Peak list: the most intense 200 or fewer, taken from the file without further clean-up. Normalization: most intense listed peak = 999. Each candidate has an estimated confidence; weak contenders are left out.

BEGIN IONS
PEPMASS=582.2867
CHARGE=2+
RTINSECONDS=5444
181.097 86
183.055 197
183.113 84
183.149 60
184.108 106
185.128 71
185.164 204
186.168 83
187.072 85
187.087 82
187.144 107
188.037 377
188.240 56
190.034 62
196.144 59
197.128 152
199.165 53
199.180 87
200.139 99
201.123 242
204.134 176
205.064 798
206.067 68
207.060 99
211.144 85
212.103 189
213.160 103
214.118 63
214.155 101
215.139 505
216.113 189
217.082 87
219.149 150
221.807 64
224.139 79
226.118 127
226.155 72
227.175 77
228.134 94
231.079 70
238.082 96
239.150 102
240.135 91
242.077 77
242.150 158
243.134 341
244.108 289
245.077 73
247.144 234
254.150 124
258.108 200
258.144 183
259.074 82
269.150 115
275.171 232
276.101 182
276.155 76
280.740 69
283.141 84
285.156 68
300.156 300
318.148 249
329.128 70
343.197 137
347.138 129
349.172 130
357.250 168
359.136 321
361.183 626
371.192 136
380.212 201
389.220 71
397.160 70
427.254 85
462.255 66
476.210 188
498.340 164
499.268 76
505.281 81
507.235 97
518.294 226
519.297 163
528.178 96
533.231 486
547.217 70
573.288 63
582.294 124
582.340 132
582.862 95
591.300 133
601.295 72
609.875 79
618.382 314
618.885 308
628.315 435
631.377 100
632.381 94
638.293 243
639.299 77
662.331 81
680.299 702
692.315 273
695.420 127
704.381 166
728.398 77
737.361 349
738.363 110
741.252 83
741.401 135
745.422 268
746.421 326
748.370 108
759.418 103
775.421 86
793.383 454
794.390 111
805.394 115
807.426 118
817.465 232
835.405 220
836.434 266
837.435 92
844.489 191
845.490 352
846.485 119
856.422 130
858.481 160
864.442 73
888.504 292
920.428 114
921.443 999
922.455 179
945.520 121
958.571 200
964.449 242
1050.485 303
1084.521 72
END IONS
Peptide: IEGALFGN[Deamidated]GER 0.99
Mods: deamidation on N8
Calculated mass: 1162.5619 Da
Bonds covered: 8 of 10
Taxon: Chlorobaculum tepidum
Observed mass: 1162.559 Da
Order taken from the database: G9-R11
Interpreted peaks: 215.139 a2 | 242.150 internal GAL | 243.134 b2 | 258.108 internal EGA | 300.156 b3 | 343.197 a4 | 361.183 y3 | 371.192 b4 | 389.220 internal GALF | 476.210 y4 | 533.231 y5 | 573.288 precursor-H2O++ | 680.299 y6 | 793.383 y7 | 794.390 y7 iso1 | 921.443 y9 | 1050.485 y10

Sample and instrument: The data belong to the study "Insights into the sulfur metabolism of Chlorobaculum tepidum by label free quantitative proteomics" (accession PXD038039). The specimen is from Chlorobaculum tepidum TLS. The sample: material: whole cell lysate; time: 40 hours post incubation. Digestion was done with trypsin. The data were collected using HCD fragmentation.